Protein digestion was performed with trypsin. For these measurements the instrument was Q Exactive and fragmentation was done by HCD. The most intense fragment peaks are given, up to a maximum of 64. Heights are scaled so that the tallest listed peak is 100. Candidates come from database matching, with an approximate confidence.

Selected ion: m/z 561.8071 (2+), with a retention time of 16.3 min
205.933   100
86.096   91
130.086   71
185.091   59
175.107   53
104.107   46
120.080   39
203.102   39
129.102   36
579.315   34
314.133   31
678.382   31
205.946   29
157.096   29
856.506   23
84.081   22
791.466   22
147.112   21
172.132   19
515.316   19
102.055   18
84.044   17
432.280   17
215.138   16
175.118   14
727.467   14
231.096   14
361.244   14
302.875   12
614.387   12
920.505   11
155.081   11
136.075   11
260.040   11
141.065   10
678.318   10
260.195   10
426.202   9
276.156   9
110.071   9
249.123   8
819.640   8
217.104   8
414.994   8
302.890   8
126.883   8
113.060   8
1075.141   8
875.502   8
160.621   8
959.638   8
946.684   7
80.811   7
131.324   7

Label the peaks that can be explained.
y1 147.112; y2 260.195; y3 361.244; y4 432.280; y5 579.315; y6 678.382; y7 791.466; y8 920.505; b2 203.102; y1-H2O 129.102; y1-NH3 130.086; y5-CH4SO 515.316; y6-CH4SO 614.387; y7-CH4SO 727.467; y8-CH4SO 856.506; b2-H2O 185.091; b3-H2O 314.133; a2 175.107; internal TL 215.138; internal TE 231.096; E-H2O immonium 84.044; K-NH3 immonium 84.081; L/I immonium 86.096; E immonium 102.055

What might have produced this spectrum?
TTELVM(+15.99)ATLK
Confidence: near certain
Other contenders: none

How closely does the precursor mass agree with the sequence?
The calculated m/z comes out at 561.8074, for an error of -0.5 ppm.

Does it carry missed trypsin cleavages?
No missed sites.

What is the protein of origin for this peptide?
Ubiquinol-cytochrome-c reductase complex assembly factor 3 (Uqcc3, Q8K2T4), residues 56 to 65.